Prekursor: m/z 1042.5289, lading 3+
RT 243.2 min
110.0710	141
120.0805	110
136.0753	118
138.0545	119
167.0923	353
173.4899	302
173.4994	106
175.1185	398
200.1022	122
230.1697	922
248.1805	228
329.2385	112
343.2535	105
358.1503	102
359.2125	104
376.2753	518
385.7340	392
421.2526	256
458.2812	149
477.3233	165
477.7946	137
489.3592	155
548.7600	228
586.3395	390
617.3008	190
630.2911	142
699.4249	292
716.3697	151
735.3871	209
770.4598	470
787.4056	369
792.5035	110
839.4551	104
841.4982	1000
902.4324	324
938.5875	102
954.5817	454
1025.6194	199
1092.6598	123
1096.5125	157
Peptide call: (+229.16)-VEQIAAIAQELNELDYH(+57.02)DAVNVNDR - high, 90%
Monoisotopic mass: 3124.5628 Da
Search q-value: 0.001
Protein match: Actinin alpha 2 (ACTN2, A0A8D1QD64)
Stretches of unproven order: Q9-D15, N21-D24
Annotated peaks:
110.0710	141 (Imm-H)
120.0805	110 (?)
136.0753	118 (Imm-Y)
138.0545	119 (?)
167.0923	353 (?)
173.4899	302 (?)
173.4994	106 (?)
175.1185	398 (y1)
200.1022	122 (int(AQ))
230.1697	922 (cleaved tag)
248.1805	228 (?)
329.2385	112 (b1)
343.2535	105 (?)
358.1503	102 (int(YH(+57.02)))
359.2125	104 (?)
376.2753	518 (?)
385.7340	392 (?)
421.2526	256 (?)
458.2812	149 (b2)
477.3233	165 (?)
477.7946	137 (?)
489.3592	155 (?)
548.7600	228 (y9++)
586.3395	390 (b3)
617.3008	190 (y5)
630.2911	142 (y10++)
699.4249	292 (b4)
716.3697	151 (y6)
735.3871	209 (?)
770.4598	470 (b5)
787.4056	369 (y7)
792.5035	110 (?)
839.4551	104 (?)
841.4982	1000 (b6)
902.4324	324 (y8)
938.5875	102 (?)
954.5817	454 (b7)
1025.6194	199 (b8)
1092.6598	123 (?)
1096.5125	157 (y9)

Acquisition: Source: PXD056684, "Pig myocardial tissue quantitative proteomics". This one is from Sus scrofa domesticus. The sample: strain: Large White; material: myocardial tissue. The peptides result from digestion with trypsin. Instrument and fragmentation method: Orbitrap Fusion, HCD.